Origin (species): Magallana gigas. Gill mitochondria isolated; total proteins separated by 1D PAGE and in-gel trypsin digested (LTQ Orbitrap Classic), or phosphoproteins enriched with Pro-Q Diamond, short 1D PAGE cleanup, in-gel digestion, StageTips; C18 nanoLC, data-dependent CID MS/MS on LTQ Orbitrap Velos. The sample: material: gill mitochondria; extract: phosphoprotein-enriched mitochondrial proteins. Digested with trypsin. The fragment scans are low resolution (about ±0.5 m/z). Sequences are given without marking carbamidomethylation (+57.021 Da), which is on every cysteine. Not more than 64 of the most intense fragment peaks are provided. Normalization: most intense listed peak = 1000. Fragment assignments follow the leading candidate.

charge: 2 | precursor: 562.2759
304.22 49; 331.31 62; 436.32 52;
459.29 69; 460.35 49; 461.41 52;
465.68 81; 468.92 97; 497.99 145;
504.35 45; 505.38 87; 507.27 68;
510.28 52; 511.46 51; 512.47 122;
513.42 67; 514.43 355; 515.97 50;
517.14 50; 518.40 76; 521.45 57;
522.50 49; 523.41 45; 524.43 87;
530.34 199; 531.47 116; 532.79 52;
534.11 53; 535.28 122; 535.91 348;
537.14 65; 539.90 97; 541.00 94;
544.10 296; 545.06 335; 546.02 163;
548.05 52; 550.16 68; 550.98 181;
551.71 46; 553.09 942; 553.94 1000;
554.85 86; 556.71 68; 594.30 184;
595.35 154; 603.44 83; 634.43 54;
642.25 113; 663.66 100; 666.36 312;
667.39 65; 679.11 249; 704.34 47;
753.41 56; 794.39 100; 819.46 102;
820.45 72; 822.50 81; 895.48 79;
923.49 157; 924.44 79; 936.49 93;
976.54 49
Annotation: y4 at 436.32; y5 +A at 507.27; y6 +S at 594.30; y8 +SL at 794.39; y9 +E at 923.49; b5 at 530.34; p-H2O++ at 553.09; y9 isotope at 924.44
Call: VTESLSASDSK, 98%
Formula: C45H78N12O21 | Monoisotopic mass: 1122.5404 Da | Matched intensity: 21% | Backbone bonds with an ion: 5 of 10 | From protein: 14-3-3 protein zeta (CGI_10012555, K1PHM8) | Order not shown by the fragments: V1-T2, S4-L5, S8-K11